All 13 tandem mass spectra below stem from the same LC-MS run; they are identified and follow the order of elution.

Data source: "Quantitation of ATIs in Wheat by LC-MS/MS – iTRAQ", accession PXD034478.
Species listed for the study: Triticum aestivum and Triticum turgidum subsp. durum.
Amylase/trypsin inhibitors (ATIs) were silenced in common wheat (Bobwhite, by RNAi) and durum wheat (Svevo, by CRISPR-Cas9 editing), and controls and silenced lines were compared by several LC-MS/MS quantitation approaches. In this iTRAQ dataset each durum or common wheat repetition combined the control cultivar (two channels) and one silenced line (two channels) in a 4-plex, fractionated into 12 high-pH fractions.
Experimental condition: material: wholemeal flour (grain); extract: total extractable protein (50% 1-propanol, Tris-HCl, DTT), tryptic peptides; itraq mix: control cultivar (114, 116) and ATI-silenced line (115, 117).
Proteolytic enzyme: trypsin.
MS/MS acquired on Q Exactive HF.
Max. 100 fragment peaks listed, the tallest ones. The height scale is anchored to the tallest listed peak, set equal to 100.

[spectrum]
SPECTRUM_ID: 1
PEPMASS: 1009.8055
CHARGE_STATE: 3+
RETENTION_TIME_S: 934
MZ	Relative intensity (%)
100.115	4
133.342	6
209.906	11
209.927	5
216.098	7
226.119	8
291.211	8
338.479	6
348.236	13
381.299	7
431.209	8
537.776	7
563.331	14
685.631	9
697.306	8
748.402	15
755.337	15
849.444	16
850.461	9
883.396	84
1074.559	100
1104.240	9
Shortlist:
1. [+144.1021]-HSQEEQPQMGQSQGEQPQTGQSQGK[+144.1021]	high
Error: -1.5 ppm
Neutral mass: 3026.395 Da
Order not shown by the fragments: H1-E5, P7-Q16, P17-Q18, G20-Q21, S22-Q23
Annotation: 1074.559 (y9); 883.396 (b6); 849.444 (y7); 755.337 (b5); 748.402 (y6); 563.331 (y4); 348.236 (y2); 226.119 (QP internal); 291.211 (y1); 537.776 (y9++); 216.098 (SQ internal)

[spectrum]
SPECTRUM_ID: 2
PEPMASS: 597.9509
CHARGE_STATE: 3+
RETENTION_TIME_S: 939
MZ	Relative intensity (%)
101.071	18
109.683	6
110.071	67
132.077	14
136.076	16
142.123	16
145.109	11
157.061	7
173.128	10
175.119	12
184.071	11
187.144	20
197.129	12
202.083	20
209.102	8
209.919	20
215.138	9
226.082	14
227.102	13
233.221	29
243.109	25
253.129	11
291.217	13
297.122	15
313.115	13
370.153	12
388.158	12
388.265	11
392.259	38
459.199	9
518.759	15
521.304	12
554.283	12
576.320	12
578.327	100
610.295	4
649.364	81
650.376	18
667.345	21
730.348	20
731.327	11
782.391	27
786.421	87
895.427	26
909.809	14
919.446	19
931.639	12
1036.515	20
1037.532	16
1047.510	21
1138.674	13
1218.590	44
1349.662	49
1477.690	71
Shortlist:
1. [+42.0106]-ASNQNQASYHAGETK[+144.1021]	very high
Error: +0.2 ppm
Neutral mass: 1790.831 Da
Order not shown by the fragments: A1-N3, N5-Q6, S8-Y9
Annotation: 578.327 (y4); 786.421 (y6); 649.364 (y5); 1477.690 (y12); 110.071 (immonium H); 1349.662 (y11); 1218.590 (y10-NH3); 392.259 (y2); 243.109 (NQ internal); 202.083 (SN internal); 730.348 (y12-H2O++); 1036.515 (y8); 101.071 (immonium Q); 136.076 (immonium Y); 297.122 (b3-H2O); 518.759 (y8++); 291.217 (y1); 521.304 (y3); 370.153 (SYH-H2O internal); 554.283 (y9++); 388.158 (SYH internal); 145.109 (cleaved tag); 184.071 (SN-H2O internal); 459.199 (ASYH internal); 209.102 (HA internal)

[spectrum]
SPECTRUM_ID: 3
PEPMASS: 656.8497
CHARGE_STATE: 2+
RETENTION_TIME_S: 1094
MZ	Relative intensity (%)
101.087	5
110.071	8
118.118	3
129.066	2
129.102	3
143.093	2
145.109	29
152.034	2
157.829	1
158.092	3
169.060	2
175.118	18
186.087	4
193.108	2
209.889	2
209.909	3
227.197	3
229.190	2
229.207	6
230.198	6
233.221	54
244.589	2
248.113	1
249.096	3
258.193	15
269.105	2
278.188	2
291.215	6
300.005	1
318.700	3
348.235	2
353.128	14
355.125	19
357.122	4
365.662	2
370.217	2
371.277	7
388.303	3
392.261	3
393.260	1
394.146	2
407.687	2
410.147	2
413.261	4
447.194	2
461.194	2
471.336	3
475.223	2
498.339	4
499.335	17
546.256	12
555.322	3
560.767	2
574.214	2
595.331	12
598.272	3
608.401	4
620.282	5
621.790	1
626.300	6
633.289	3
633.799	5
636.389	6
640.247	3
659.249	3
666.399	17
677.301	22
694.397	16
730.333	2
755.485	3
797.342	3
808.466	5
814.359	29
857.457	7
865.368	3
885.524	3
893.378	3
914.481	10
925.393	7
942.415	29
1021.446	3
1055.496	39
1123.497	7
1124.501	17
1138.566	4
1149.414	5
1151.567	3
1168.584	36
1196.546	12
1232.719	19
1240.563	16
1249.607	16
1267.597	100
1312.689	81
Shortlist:
1. [+144.1021]-IIQHMAANDR	very high
Error: +0.7 ppm
Neutral mass: 1311.685 Da
Order not shown by the fragments: A7-D9
Annotation: 1312.689 (precursor); 1055.496 (y9); 942.415 (y8); 814.359 (y7); 145.109 (cleaved tag); 677.301 (y6); 175.118 (y1); 499.335 (b3); 258.193 (b1); 546.256 (y5); 110.071 (immonium H); 371.277 (b2); 925.393 (y8-NH3); 230.198 (a1); 636.389 (b4); 608.401 (a4); 1138.566 (b9); 797.342 (y7-NH3); 471.336 (a3); 158.092 (y1-NH3); 475.223 (y4); 407.687 (y7++)

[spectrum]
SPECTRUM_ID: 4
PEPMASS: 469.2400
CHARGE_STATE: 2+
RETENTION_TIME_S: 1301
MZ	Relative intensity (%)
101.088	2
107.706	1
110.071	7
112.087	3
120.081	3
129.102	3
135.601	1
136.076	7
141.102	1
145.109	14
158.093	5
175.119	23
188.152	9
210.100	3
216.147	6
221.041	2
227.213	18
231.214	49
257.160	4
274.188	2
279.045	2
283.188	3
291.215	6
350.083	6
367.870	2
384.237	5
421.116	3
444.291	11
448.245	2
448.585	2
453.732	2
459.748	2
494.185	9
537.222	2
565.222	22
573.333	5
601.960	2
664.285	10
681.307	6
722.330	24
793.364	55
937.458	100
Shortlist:
1. [+144.1021]-AC[+45.9877]EAVVR	very high
Error: +1.2 ppm
Neutral mass: 936.465 Da
Order not shown by the fragments: none
Annotation: 722.330 (y6); 175.119 (y1); 565.222 (b4); 145.109 (cleaved tag); 444.291 (y4); 664.285 (b5); 494.185 (b3); 188.152 (a1); 350.083 (C[+45.9877]EA internal); 216.147 (b1); 158.093 (y1-NH3); 573.333 (y5); 257.160 (y2-NH3); 112.087 (immonium R-NH3); 274.188 (y2)

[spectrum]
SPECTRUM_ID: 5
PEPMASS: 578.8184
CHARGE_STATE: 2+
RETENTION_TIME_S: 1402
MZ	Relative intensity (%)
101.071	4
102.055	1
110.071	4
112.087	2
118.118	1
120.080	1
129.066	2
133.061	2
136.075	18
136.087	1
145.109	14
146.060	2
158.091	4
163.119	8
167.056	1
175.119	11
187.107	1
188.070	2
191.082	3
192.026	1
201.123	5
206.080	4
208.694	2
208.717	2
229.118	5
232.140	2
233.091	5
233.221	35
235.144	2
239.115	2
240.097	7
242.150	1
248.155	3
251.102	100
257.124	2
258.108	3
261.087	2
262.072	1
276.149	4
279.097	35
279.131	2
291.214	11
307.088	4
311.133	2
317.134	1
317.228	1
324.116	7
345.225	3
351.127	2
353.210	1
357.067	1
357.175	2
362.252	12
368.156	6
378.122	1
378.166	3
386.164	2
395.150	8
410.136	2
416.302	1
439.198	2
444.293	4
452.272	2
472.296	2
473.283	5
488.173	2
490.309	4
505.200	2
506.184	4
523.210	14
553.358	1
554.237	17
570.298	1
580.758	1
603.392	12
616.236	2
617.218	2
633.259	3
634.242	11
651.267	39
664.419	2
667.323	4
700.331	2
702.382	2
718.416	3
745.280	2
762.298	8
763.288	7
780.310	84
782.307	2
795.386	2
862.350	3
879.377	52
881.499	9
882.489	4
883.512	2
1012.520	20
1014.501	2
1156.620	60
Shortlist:
1. [+144.1021]-MYDIQAK[+144.1021]	high
Error: +1.8 ppm
Neutral mass: 1155.622 Da
Order not shown by the fragments: none
Annotation: 1156.620 (precursor); 136.075 (immonium Y); 554.237 (b3); 145.109 (cleaved tag); 362.252 (y2); 603.392 (y4); 291.214 (y1); 881.499 (y6); 473.283 (y3-NH3); 667.323 (b4); 276.149 (b1); 101.071 (immonium Q); 490.309 (y3); 718.416 (y5); 248.155 (a1); 345.225 (y2-NH3); 795.386 (b5); 472.296 (y3-H2O); 570.298 (precursor-NH3++)

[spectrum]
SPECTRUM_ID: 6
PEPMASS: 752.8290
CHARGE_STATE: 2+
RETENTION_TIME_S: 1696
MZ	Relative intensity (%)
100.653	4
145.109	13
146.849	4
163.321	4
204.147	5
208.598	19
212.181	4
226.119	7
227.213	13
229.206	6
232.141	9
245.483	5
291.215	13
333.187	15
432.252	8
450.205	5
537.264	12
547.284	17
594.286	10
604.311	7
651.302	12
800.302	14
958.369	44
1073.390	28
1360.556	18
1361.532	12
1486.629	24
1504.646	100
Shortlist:
1. [+144.1021]-STVDGTC[+45.9877]GGPC[+45.9877]K[+144.1021]	very high
Error: +0.1 ppm
Neutral mass: 1503.643 Da
Order not shown by the fragments: P10-C11
Annotation: 1504.646 (precursor); 958.369 (y8); 1073.390 (y9); 547.284 (b4); 333.187 (b2); 800.302 (y6); 291.215 (y1); 145.109 (cleaved tag); 537.264 (y3); 651.302 (y5); 594.286 (y4); 232.141 (b1); 432.252 (b3); 604.311 (b5); 204.147 (a1)

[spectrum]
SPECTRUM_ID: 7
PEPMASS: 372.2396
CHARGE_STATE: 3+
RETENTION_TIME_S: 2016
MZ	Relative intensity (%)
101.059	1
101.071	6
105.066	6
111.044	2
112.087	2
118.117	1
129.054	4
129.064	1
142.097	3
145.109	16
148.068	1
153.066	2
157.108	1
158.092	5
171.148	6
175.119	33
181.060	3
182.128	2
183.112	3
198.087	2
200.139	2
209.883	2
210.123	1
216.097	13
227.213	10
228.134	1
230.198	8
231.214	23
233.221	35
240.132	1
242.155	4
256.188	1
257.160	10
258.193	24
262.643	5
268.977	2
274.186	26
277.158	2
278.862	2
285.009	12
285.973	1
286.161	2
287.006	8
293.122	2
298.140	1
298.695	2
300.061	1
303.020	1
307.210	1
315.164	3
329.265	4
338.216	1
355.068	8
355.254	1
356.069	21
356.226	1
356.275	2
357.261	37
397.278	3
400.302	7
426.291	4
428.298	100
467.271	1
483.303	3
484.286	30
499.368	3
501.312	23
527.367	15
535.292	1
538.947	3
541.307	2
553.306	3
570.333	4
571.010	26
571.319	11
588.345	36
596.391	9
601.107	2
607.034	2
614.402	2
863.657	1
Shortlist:
1. [+144.1021]-LVAVSQVVR	very high
Error: -2.0 ppm
Neutral mass: 1113.697 Da
Order not shown by the fragments: Q6-V7
Annotation: 428.298 (b3); 357.261 (b2); 588.345 (y5); 175.119 (y1); 484.286 (y4-NH3); 274.186 (y2); 258.193 (b1); 501.312 (y4); 145.109 (cleaved tag); 527.367 (b4); 216.097 (SQ internal); 571.319 (y5-NH3); 257.160 (y2-NH3); 596.391 (b5-H2O); 230.198 (a1); 400.302 (a3); 101.071 (immonium Q); 158.092 (y1-NH3); 329.265 (a2); 570.333 (y5-H2O); 315.164 (VSQ internal); 499.368 (a4); 483.303 (y4-H2O); 286.161 (y5-NH3++); 112.087 (immonium R-NH3); 200.139 (QV-CO internal); 614.402 (b5); 198.087 (SQ-H2O internal); 356.226 (y3-NH3); 228.134 (QV internal); 157.108 (y1-H2O)

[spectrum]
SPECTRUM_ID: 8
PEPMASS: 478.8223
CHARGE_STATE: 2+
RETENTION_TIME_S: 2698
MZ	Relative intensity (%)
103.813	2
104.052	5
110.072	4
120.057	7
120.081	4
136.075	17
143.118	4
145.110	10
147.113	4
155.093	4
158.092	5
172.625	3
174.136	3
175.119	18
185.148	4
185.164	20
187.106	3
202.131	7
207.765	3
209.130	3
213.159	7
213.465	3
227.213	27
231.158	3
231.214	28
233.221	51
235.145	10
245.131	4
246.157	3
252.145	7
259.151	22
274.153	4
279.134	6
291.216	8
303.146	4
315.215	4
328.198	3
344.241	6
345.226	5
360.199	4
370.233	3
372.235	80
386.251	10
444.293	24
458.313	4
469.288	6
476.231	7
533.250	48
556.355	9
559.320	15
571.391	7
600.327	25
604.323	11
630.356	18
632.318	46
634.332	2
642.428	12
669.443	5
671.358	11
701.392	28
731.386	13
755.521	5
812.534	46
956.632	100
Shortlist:
1. [+144.1021]-GIAIGLLR	high
Error: +0.0 ppm
Neutral mass: 955.630 Da
Order not shown by the fragments: none
Annotation: 956.632 (precursor); 175.119 (y1); 642.428 (y6); 145.110 (cleaved tag); 386.251 (b3); 556.355 (b5); 202.131 (b1); 571.391 (y5); 755.521 (y7); 669.443 (b6); 158.092 (y1-NH3); 315.215 (b2); 458.313 (y4); 174.136 (a1)
Likely interfering peptide: [+144.1021]-EMAGVVAADVGIR [z=3] - 345.226 (y3); 444.293 (y4); 476.231 (b3); 533.250 (b4); 559.320 (y5); 630.356 (y6); 632.318 (b5); 701.392 (y7); 731.386 (b6)

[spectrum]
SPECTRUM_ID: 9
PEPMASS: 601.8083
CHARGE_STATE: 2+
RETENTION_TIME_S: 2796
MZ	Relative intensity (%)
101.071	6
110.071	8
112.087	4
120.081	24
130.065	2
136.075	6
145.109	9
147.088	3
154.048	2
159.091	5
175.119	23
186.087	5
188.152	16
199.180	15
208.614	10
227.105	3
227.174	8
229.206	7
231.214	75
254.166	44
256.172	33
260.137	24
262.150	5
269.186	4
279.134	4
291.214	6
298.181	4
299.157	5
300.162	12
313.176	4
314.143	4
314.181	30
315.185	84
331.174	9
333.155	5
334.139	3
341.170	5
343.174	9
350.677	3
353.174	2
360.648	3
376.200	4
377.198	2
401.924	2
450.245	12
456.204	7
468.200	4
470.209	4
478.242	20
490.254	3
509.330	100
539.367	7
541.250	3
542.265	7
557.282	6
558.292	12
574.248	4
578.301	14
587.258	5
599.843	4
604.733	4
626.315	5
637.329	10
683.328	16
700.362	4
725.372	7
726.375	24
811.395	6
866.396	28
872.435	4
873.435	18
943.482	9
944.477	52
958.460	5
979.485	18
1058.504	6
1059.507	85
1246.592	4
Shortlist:
1. [+144.1021]-DAFFGQFAR	high
Error: +1.5 ppm
Neutral mass: 1201.602 Da
Order not shown by the fragments: G5-A8
Annotation: 120.081 (immonium F); 260.137 (b1); 175.119 (y1); 478.242 (b3); 578.301 (y5); 450.245 (a3); 943.482 (y8); 145.109 (cleaved tag); 331.174 (b2); 725.372 (y6); 101.071 (immonium Q); 376.200 (y3-NH3); 872.435 (y7); 112.087 (immonium R-NH3)

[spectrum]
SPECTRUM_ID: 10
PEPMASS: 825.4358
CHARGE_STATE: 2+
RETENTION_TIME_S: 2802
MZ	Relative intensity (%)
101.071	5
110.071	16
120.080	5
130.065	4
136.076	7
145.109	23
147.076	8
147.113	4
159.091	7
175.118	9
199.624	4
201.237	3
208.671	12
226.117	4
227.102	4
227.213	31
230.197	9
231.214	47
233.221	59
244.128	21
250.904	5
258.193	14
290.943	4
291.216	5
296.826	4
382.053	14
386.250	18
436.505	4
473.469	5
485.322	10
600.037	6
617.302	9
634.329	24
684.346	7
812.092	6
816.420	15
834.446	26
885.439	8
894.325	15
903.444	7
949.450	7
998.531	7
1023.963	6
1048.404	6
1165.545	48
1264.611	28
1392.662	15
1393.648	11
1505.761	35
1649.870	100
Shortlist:
1. [+144.1021]-LQVSEDSIPSFQR	very high
Error: +1.7 ppm
Neutral mass: 1648.857 Da
Order not shown by the fragments: S4-D6, P9-Q12
Annotation: 1165.545 (y10); 1264.611 (y11); 834.446 (y7); 634.329 (y5); 145.109 (cleaved tag); 386.250 (b2); 816.420 (b6); 1392.662 (y12); 258.193 (b1); 485.322 (b3); 175.118 (y1); 617.302 (y5-NH3); 230.197 (a1); 885.439 (b7-H2O); 903.444 (b7); 998.531 (b8-H2O); 101.071 (immonium Q); 120.080 (immonium F)

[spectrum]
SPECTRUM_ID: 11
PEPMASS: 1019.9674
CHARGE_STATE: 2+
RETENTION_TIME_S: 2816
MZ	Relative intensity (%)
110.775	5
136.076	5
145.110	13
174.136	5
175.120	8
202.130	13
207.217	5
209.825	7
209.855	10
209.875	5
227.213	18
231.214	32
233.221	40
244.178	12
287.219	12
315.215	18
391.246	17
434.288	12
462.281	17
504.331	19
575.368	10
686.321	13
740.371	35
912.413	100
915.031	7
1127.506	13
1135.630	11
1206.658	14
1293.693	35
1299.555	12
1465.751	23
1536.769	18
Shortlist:
1. [+144.1021]-GLFYDTGNDPEGGYYAR	high
Error: +0.6 ppm
Neutral mass: 2037.920 Da
Order not shown by the fragments: Y4-D5, T6-D9, P10-E11, G12-A16
Annotation: 912.413 (y8); 740.371 (b5); 315.215 (b2); 462.281 (b3); 145.110 (cleaved tag); 1127.506 (b9); 202.130 (b1); 686.321 (y6); 434.288 (a3); 1299.555 (y12); 287.219 (a2); 175.120 (y1); 136.076 (immonium Y); 174.136 (a1)

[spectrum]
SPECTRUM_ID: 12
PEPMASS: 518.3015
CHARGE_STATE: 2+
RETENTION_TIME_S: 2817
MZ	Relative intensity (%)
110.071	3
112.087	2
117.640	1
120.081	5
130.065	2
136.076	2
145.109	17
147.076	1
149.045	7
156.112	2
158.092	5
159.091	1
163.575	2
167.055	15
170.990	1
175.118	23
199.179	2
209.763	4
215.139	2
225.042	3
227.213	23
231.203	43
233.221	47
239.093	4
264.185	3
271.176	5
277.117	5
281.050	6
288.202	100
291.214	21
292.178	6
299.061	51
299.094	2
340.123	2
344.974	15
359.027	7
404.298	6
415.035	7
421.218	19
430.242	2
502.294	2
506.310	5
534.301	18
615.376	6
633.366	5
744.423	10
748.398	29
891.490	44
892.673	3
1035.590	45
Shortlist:
1. [+144.1021]-FEIVDLR	very high
Error: +0.2 ppm
Neutral mass: 1034.588 Da
Order not shown by the fragments: none
Annotation: 288.202 (y2); 1035.590 (precursor); 748.398 (b5); 175.118 (y1); 421.218 (b2); 534.301 (b3); 145.109 (cleaved tag); 744.423 (y6); 292.178 (b1); 615.376 (y5); 271.176 (y2-NH3); 506.310 (a3); 158.092 (y1-NH3); 633.366 (b4); 120.081 (immonium F); 264.185 (a1); 502.294 (y4); 112.087 (immonium R-NH3)

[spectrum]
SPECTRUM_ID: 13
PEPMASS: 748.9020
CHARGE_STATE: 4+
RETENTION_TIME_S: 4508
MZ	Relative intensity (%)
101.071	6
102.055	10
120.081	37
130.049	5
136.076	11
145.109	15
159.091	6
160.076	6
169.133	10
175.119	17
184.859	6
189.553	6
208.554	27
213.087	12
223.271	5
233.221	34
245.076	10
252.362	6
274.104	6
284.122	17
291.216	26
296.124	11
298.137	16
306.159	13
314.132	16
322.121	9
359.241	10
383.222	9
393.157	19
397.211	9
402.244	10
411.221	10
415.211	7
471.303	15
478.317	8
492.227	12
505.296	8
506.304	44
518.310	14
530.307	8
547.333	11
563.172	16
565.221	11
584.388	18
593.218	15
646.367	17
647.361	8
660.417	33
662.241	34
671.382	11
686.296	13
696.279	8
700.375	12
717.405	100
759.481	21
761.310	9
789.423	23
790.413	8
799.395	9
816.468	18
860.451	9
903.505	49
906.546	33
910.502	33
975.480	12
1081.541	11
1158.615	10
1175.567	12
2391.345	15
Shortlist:
1. [+144.1021]-ITFPGEADEAPDTVTGDIIFVLQQK[+144.1021]	high
Error: +3.5 ppm
Neutral mass: 2991.579 Da
Order not shown by the fragments: I1-T2, P4-E6, E9-A10, P11-I19
Annotation: 506.304 (b3); 120.081 (immonium F); 906.546 (y6); 660.417 (y4); 291.216 (y1); 789.423 (b6); 759.481 (y5); 284.122 (PGE internal); 314.132 (PDT internal); 298.137 (EAP internal); 145.109 (cleaved tag); 1175.567 (b10); 975.480 (b8); 296.124 (PDT-H2O internal); 547.333 (y3); 102.055 (immonium E); 359.241 (b2); 402.244 (y2-NH3); 860.451 (b7); 530.307 (y3-NH3); 478.317 (a3); 274.104 (TGD internal); 101.071 (immonium Q)